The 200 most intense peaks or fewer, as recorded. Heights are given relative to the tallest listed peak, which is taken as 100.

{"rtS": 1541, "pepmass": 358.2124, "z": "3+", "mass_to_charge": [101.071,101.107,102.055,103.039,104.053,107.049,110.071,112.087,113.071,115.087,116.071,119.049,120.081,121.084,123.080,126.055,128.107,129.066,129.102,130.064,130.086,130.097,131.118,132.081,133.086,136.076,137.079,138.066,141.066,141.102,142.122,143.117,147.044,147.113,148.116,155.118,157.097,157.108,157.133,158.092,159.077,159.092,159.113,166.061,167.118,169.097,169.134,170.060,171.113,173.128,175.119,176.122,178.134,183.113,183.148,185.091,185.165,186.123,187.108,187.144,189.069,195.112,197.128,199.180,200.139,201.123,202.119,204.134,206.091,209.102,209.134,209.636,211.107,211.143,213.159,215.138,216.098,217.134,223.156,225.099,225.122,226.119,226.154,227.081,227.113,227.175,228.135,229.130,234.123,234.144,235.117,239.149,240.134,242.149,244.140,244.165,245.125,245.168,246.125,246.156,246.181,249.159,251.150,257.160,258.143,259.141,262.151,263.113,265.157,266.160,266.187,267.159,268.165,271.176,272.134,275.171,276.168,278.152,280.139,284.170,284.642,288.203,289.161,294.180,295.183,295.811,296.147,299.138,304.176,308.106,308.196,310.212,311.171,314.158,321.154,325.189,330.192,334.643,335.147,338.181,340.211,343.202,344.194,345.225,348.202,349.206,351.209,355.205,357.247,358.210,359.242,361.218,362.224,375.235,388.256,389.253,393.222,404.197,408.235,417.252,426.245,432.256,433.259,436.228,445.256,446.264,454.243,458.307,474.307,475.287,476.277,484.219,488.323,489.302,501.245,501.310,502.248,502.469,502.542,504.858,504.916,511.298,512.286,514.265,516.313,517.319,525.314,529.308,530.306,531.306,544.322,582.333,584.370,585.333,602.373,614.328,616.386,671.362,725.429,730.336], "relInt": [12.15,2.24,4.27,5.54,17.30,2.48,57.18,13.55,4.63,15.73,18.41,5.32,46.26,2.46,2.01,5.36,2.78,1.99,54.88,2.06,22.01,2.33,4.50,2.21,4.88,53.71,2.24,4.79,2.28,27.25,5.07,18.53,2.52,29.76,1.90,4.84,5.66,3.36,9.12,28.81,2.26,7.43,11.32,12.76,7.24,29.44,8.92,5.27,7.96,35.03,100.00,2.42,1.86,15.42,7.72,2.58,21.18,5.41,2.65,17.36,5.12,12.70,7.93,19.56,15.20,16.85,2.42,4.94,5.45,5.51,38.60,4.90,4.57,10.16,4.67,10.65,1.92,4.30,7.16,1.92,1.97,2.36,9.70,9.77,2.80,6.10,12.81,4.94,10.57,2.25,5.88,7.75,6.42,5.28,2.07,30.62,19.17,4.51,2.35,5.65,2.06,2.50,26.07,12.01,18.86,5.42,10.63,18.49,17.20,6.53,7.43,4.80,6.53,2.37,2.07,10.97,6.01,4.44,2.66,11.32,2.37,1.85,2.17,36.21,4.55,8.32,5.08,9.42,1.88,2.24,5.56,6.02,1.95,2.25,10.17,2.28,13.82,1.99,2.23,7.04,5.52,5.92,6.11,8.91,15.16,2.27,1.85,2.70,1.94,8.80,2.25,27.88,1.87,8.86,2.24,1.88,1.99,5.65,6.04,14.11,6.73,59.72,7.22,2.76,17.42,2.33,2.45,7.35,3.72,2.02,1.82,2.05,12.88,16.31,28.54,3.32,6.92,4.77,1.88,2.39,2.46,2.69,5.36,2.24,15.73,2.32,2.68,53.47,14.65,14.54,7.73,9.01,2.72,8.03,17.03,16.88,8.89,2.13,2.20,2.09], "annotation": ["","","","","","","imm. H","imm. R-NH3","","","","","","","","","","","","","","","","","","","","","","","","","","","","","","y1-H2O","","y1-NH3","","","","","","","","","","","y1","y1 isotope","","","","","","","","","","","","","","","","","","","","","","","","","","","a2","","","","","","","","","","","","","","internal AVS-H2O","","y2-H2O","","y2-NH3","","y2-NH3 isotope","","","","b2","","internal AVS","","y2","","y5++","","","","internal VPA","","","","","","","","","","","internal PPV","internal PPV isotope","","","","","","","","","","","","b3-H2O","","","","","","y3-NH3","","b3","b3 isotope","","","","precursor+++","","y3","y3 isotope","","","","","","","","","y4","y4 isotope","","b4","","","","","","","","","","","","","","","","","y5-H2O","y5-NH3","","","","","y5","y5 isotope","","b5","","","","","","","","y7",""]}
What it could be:
* LHPPVPAVSR: 99%
Modifications: none
Precursor error: -3.3 ppm
Matched intensity: 31%
Bond coverage: 8 of 9
From protein: Cytochrome P450 4F3 (CYP4F3, Q08477)
Position in protein: 391-400
Organism: Homo sapiens
Order not fixed by the main ion series: L1-H2

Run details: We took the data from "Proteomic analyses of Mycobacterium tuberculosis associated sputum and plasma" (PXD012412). The study covers Mycobacterium tuberculosis and Homo sapiens. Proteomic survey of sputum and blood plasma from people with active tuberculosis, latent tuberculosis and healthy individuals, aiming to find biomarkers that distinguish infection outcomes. Conditions of this sample: extract: FASP tryptic digest. Protein digestion was performed with trypsin. Fragmentation by HCD; spectra measured on Q Exactive.